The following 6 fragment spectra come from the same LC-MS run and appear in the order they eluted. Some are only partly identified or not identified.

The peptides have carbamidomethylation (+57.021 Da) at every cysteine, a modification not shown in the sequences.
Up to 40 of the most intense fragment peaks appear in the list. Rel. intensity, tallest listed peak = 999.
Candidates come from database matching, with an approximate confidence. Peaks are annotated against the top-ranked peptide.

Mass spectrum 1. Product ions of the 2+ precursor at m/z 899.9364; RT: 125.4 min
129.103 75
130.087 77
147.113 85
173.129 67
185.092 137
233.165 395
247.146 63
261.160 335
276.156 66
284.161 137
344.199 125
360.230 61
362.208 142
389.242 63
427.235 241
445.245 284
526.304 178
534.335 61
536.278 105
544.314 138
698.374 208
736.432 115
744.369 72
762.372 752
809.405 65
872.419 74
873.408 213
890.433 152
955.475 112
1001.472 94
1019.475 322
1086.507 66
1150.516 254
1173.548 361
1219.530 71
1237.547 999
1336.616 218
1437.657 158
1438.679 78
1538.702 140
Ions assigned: y1 147.113, y2 276.156, y3 389.242, y4 536.278, y6 762.372, y7 890.433, y8 1019.475, y9 1150.516, y10 1237.547, y11 1336.616, y12 1437.657, y13 1538.702, b2 261.160, b3 362.208, y1-H2O 129.103, y1-NH3 130.087, y6-CH4SO 698.374, y6-H2O 744.369, y7-H2O 872.419, y7-NH3 873.408, y8-CH4SO 955.475, y8-H2O 1001.472, y10-CH4SO 1173.548, y10-H2O 1219.530, b3-H2O 344.199, b4-H2O 445.245, b5-H2O 544.314, a2 233.165
Peptide: FLTTVSMEQPEM[Oxidation]LEK
Conf.: 99%
Calculated mass: 1797.8529 Da
Mass error: +3.0 ppm
Share of listed intensity explained: 83%
Cleavages seen: 12 of 14
Observed mass: 1797.858 Da

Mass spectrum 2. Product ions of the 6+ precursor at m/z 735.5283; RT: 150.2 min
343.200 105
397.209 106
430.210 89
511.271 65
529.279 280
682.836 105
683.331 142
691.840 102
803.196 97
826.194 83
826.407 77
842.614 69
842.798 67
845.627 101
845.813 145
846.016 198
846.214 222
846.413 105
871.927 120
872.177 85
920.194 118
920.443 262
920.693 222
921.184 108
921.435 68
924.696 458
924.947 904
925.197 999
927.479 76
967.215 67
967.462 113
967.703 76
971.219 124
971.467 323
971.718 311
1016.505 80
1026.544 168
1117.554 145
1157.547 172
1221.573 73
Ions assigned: y3 397.209, y8 1016.505, y9 1117.554, y11++ 691.840, y11-H2O++ 682.836, y11-NH3++ 683.331
Peptide: ALVDKWPDFNTVVVRPREQEMGDDLDQHTNTYQIYSK
Conf.: 60%
Observed mass: 4407.126 Da

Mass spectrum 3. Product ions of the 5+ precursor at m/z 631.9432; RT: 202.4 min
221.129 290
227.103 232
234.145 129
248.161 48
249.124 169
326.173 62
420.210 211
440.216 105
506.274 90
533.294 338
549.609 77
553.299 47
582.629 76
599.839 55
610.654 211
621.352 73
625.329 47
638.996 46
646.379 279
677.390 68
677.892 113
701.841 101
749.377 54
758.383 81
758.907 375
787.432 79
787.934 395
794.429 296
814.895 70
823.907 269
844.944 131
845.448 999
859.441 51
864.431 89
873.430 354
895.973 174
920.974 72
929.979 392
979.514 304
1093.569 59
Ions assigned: y2 234.145, y4 420.210, y5 533.294, y6 646.379, y11++ 599.839, b9 1093.569, b12++ 701.841, b13++ 758.383, b14++ 823.907, b14+++ 549.609, b15++ 873.430, b15+++ 582.629, b16++ 929.979, b17++ 979.514, b13-H2O++ 749.377, b14-H2O++ 814.895, b15-H2O++ 864.431, b16-H2O++ 920.974, PE internal 227.103, VPE internal 326.173, PEVN internal 440.216, PEVNL internal 553.299
Peptide: EIVEHLSERGHDIMVLVPEVNLLLGESK
Conf.: 90%
Calculated mass: 3154.6696 Da
Mass error: +3.2 ppm
Share of listed intensity explained: 49%
Cleavages seen: 11 of 27
Observed mass: 3154.680 Da

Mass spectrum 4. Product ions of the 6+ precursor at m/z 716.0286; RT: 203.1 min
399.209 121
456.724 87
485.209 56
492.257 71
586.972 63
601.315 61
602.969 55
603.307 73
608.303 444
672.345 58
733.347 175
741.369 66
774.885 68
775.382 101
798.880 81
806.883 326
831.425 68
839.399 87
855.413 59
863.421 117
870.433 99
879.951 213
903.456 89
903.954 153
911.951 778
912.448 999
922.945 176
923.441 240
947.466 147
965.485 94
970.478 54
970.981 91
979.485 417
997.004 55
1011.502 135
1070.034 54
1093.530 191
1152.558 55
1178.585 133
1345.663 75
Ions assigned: y5 601.315, y13++ 733.347, y14++ 806.883, y15++ 863.421, y16++ 911.951, y16+++ 608.303, y18++ 997.004, b8 741.369, b9 855.413, b10++ 456.724, b11 1011.502, b18++ 922.945, b19++ 979.485, b21++ 1093.530, b23++ 1178.585, y14-CH4SO++ 774.885, y15-CH4SO++ 831.425, y16-CH4SO++ 879.951, b19-H2O++ 970.478, GIPM internal 399.209, y14-CH4SO++ 13C 775.382, y16++ 13C 912.448, b18++ 13C 923.441, b19-H2O++ 13C 970.981
Peptide: AFVTHGGANGVYEAIYHGIPMIGIPLFGEQHDNIAHM[Oxidation]VAK
Conf.: 90%
Calculated mass: 4290.1143 Da
Mass error: +3.2 ppm
Share of listed intensity explained: 80%
Cleavages seen: 14 of 39
Observed mass: 4290.128 Da

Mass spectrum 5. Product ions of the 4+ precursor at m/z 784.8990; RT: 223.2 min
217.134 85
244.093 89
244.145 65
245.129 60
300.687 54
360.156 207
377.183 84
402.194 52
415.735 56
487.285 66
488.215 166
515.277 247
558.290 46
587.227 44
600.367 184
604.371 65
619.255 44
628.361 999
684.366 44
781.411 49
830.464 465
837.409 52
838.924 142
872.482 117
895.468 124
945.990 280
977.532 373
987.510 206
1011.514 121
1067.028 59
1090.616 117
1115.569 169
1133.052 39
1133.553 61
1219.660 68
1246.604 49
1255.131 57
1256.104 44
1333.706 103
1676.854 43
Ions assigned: y5 604.371, y7 830.464, y7++ 415.735, y8 977.532, y9 1090.616, y10 1219.660, y11 1333.706, y13++ 781.411, y14 1676.854, y14++ 838.924, y15++ 895.468, y16++ 945.990, y17++ 1011.514, y19++ 1133.052, b3 402.194, b4 515.277, b5 628.361, b7 872.482, b8 987.510, b9 1115.569, b9++ 558.290, b10 1246.604, y18-NH3++ 1067.028, a4 487.285, a5 600.367, PF-CO internal 217.134, DQ internal 244.093, PF internal 245.129, PFD internal 360.156, PFDQ internal 488.215, PFDQM internal 619.255, y19++ 13C 1133.553
Peptide: MRNIIPFDQMTIDDLNEIFPETKLDK
Conf.: 99%
Calculated mass: 3135.5621 Da
Mass error: +1.5 ppm
Share of listed intensity explained: 92%
Cleavages seen: 16 of 25
Observed mass: 3135.567 Da

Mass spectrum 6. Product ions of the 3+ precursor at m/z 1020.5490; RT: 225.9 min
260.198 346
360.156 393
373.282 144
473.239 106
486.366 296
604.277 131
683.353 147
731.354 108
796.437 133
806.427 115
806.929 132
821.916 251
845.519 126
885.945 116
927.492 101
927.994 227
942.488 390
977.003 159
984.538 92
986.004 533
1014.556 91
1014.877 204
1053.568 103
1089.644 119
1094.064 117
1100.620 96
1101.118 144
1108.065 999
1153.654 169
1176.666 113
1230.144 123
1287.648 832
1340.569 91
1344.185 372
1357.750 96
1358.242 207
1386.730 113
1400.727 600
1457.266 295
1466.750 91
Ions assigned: y2 260.198, y3 373.282, y4 486.366, y7 845.519, y9 1089.644, y10 1176.666, b14++ 821.916, b15++ 885.945, b16++ 942.488, b17++ 986.004, b19++ 1108.065, b22++ 1287.648, b23++ 1344.185, b24++ 1400.727, b25++ 1457.266, b17-H2O++ 977.003, prec-NH3+++ 1014.877, PFD internal 360.156, PFDL internal 473.239, PFPFD internal 604.277
Peptide: ARNMEEEVAITRIEQLSPFPFDLLLK
Conf.: 90%
Calculated mass: 3058.6161 Da
Mass error: +2.9 ppm
Share of listed intensity explained: 72%
Cleavages seen: 9 of 25
Observed mass: 3058.625 Da

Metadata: The sample was prepared from Mus musculus. Conditions of this sample: material: primary hepatocytes; genotype: liver-specific Cluh knockout. The enzyme used for digestion was trypsin. Fragmentation was carried out by HCD, with Q Exactive as the instrument.